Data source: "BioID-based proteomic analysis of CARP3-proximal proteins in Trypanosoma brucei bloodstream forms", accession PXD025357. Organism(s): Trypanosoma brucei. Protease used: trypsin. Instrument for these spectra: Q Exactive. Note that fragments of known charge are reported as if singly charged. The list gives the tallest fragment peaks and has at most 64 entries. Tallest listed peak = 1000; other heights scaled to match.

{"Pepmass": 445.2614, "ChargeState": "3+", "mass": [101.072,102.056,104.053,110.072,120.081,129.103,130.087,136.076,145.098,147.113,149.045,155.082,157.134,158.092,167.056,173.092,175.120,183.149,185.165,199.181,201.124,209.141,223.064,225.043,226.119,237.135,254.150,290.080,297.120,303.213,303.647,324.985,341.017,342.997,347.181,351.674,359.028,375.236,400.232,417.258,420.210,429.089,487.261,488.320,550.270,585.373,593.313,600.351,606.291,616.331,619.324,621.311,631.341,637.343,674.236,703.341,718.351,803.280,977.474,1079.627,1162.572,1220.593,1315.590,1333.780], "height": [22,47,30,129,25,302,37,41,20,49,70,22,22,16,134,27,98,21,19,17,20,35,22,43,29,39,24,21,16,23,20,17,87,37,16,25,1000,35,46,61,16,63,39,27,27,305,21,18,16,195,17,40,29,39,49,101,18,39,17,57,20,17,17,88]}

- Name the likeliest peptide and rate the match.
  * HVQQGAKPLSLR - 99%

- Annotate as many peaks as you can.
  175.12: y1 | 375.24: y3 | 488.32: y4 | 585.37: y5 | 237.14: b2 | 550.27: b5 | 621.31: b6 | 158.09: y1-NH3 | 1079.63: y10-H2O | 347.18: b3-H2O | 209.14: a2 | 593.31: a6 | 1333.78: parent | 101.07: Q immonium | 110.07: H immonium